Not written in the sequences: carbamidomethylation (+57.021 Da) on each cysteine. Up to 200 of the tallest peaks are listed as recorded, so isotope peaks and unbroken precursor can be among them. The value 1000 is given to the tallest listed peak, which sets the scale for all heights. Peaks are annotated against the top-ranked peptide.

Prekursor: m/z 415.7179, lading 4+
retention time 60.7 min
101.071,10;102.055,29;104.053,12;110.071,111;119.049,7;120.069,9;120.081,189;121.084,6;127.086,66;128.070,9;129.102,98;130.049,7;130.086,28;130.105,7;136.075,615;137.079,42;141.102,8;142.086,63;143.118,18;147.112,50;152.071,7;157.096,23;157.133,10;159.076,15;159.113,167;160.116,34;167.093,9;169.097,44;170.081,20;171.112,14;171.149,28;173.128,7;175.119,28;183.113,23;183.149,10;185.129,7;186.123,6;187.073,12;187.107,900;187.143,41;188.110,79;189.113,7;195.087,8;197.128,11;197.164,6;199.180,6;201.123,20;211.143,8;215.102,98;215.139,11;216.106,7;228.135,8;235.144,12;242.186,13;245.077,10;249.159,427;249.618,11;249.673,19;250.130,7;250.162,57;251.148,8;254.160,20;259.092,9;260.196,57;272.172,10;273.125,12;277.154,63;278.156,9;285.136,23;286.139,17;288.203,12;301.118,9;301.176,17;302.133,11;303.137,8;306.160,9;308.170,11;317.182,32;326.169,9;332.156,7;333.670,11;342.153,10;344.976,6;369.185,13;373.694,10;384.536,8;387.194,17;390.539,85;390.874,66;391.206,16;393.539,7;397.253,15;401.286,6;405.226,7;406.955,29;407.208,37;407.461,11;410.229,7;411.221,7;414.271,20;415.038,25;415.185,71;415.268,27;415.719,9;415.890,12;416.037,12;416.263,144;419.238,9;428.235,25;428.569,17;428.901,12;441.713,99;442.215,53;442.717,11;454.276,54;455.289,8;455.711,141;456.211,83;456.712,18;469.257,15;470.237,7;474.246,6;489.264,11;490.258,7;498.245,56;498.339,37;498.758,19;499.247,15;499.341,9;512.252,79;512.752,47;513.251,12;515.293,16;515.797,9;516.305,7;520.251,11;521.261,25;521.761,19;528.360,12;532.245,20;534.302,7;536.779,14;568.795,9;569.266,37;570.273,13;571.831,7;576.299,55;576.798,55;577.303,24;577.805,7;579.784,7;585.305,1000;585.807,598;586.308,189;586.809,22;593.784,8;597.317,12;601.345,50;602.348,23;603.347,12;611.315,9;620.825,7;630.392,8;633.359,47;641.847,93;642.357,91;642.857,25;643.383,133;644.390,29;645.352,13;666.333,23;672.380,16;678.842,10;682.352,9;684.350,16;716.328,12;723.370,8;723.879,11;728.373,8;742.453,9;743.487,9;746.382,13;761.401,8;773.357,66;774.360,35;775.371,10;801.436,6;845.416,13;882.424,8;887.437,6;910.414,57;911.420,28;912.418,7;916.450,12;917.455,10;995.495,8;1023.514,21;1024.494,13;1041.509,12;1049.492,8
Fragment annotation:
102.055,immonium E
110.071,immonium H
120.081,immonium F
121.084,immonium F isotope
129.102,y1-H2O
130.086,y1-NH3
130.105,y1-H2O isotope
136.075,immonium Y
137.079,immonium Y isotope
147.112,y1
167.093,int. GH-CO
183.149,int. LP-CO
187.107,a2
188.110,a2 isotope
189.113,a2 2nd isotope
195.087,int. GH
211.143,int. LP
215.102,b2
216.106,b2 isotope
242.186,y2-H2O
245.077,int. DE
249.159,int. YL-CO
251.148,int. HL
254.160,int. PR
260.196,y2
277.154,int. YL
278.156,int. YL isotope
301.176,y5 2+
308.170,int. GHL
342.153,int. FGH
369.185,int. PRD
390.539,y10 3+
390.874,y10 3+ isotope
391.206,y10 3+ 2nd isotope
397.253,y3
415.719,prec 4+
428.235,y11 3+
428.569,y11 3+ isotope
428.901,y11 3+ 2nd isotope
454.276,y4
536.779,y9 2+
569.266,int. PRDEA
570.273,int. PRDEA isotope
576.299,y10-H2O 2+
576.798,y10-H2O 2+ isotope
577.303,y10-H2O 2+ 2nd isotope
577.805,y10-H2O 2+ 3rd isotope
585.305,y10 2+
585.807,y10 2+ isotope
586.308,y10 2+ 2nd isotope
586.809,y10 2+ 3rd isotope
601.345,y5
602.348,y5 isotope
603.347,y5 2nd isotope
641.847,y11 2+
672.380,y6
916.450,y8
917.455,y8 isotope
Top hit: DVYLPRDEAFGHLK - very strong
Modifications: none
Calculated monoisotopic mass: 1658.8417 Da
Intensity explained: 63%
Bond coverage: 11 of 13
Order not fixed by the main ion series: D1-V2, D7-E8

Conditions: Metaproteomic survey of 17 fermented foods, each analysed in triplicate, to measure how much microbial protein contributes to the food proteome. This subset holds three tempeh runs. Conditions of this sample: material: tempeh; extract: SDS lysate, S-Trap tryptic peptides. The proteins were cleaved with trypsin. The mass spectrometer used was Orbitrap Exploris 480, with HCD as the fragmentation method.